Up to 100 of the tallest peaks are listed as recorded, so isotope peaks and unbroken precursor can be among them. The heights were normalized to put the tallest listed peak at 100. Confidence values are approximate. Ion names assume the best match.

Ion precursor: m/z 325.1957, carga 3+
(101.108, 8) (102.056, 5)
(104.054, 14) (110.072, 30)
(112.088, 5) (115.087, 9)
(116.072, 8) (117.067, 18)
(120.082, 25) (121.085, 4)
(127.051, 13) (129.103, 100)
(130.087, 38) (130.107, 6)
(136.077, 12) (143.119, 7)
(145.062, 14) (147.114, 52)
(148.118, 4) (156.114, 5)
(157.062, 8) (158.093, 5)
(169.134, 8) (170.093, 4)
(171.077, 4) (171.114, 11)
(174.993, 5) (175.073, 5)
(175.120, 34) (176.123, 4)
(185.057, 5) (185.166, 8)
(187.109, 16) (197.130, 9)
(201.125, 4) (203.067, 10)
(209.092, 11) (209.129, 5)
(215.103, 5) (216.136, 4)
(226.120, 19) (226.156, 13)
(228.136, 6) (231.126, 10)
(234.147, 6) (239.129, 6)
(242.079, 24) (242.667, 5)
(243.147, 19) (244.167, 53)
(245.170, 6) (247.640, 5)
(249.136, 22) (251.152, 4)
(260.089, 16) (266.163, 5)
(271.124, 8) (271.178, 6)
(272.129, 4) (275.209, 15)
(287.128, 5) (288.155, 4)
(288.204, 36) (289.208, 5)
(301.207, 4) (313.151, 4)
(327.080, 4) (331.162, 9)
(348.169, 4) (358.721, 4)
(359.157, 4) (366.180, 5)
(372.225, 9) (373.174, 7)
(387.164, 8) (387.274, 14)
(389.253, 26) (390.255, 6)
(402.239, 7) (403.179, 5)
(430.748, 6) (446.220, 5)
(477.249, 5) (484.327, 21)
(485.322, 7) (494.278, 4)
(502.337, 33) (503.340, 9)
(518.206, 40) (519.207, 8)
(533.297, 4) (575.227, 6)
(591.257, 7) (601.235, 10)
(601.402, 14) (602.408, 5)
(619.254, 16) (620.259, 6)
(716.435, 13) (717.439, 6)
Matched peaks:
  147.114 y1 +K
  275.209 y2 +K
  389.253 y3 +N
  502.337 y4 +I
  601.402 y5 +V
  301.207 y5++
  716.435 y6 +D
  358.721 y6++
  402.239 y7++ +S
  430.748 y8++ +G
  171.114 b2 +LG
  373.174 b4 +SD
  129.103 y1-H2O
  130.087 y1-NH3
  372.225 y3-NH3
  484.327 y4-H2O
  143.119 a2
  242.079 internal-GSD-H2O
  260.089 internal-GSD
  359.157 internal-GSDV
  101.108 imm. K
  130.107 y1-H2O M+1
  148.118 y1 M+1
  390.255 y3 M+1
  503.340 y4 M+1
  602.408 y5 M+1
  717.439 y6 M+1
Proposed peptides:
* LGSDVINKK (prob. 99%)
Mods: none; Chemical formula: C42H76N12O14; Share of listed intensity explained: 38%; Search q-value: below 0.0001; Protein match: F-actin-capping protein subunit alpha (CAP01, Q5A893); Residues: 272-280; Residues whose order the peaks leave open: none

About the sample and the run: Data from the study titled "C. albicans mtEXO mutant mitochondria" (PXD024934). The sample is from Candida albicans. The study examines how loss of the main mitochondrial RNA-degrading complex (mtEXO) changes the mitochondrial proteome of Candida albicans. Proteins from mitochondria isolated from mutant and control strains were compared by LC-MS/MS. Sample details: material: isolated mitochondria; extract: FASP trypsin digest. Protease used: trypsin. Mass spectrometer LTQ Orbitrap Elite, fragmentation HCD.